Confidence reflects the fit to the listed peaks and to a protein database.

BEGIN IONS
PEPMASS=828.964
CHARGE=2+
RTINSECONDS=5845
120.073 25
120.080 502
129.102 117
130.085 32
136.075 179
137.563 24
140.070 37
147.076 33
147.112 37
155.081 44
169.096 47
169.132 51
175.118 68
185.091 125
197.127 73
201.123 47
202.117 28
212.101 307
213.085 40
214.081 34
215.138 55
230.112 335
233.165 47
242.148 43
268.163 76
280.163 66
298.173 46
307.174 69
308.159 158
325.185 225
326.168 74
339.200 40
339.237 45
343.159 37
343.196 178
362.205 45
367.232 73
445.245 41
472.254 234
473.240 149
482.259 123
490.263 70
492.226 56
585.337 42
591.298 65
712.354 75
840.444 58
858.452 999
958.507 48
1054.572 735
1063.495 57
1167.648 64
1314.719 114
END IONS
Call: QTIFLPVPGLVDTEK (near certain)
Bond coverage: 8 of 14; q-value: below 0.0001; From protein: Proteasomal ATPase second OB domain-containing protein (PANT1444_LOCUS8046, A0A7S0EHA5); Protein's organism: Phaeocystis antarctica; Observed mass: 1655.913 Da; Order taken from the database: Q1-T2, P6-V7, P8-L10, D12-E14
Fragment assignments:
mz,ion
120.080,immonium F
129.102,y1-H2O
130.085,y1-NH3
147.112,y1
155.081,internal PG
169.132,internal PV-CO
197.127,internal PV
202.117,a2
212.101,b2-H2O
213.085,b2-NH3
215.138,internal TI
230.112,b2
268.163,internal PGL
325.185,b3-H2O
326.168,b3-NH3
343.196,b3
362.205,internal TIF
367.232,internal VPGL
472.254,b4-H2O
473.240,b4-NH3
482.259,internal PGLVD
490.263,b4
492.226,y4
585.337,b5-H2O
591.298,y5
840.444,y8-H2O
858.452,y8
1054.572,y10
1167.648,y11
1314.719,y12

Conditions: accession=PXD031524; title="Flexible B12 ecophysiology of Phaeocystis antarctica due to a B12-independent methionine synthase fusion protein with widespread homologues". Organism(s): Phaeocystis antarctica. Proteins were cut into peptides with trypsin. Note that the instrument was Q Exactive.